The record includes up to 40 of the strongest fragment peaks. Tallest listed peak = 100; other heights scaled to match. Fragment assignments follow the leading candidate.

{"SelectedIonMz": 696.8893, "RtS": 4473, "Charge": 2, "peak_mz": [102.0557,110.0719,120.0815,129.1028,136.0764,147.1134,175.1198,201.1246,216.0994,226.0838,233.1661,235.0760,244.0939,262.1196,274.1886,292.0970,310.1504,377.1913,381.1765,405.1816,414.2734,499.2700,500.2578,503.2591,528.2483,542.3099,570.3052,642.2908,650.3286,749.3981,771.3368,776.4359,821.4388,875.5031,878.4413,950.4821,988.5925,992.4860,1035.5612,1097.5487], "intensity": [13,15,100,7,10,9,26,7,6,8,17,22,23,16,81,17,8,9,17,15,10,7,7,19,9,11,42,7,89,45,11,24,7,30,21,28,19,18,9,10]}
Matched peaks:
120.0815  immonium F
129.1028  y1-H2O
147.1134  y1
216.0994  internal GSA
235.0760  b2
292.0970  b3
405.1816  b4
414.2734  y4
500.2578  b5-H2O
776.4359  y8
875.5031  y9
988.5925  y10
Shortlist:
  M(ox)SGLIVGSAFGPIK [99%]
Intensity explained: 31%
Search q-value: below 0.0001
From protein: General transcription factor 3C polypeptide 4 (GTF3C4, Q9UKN8)
Protein positions: 328-341
Taxon: Homo sapiens
Residues the ladder does not order: M1-S2, G7-F10, G11-I13

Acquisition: The sample was taken from Homo sapiens. Sample conditions: strain: U-2 OS; material: cells. The protease here was trypsin. Instrument: Q Exactive HF; fragmentation: HCD.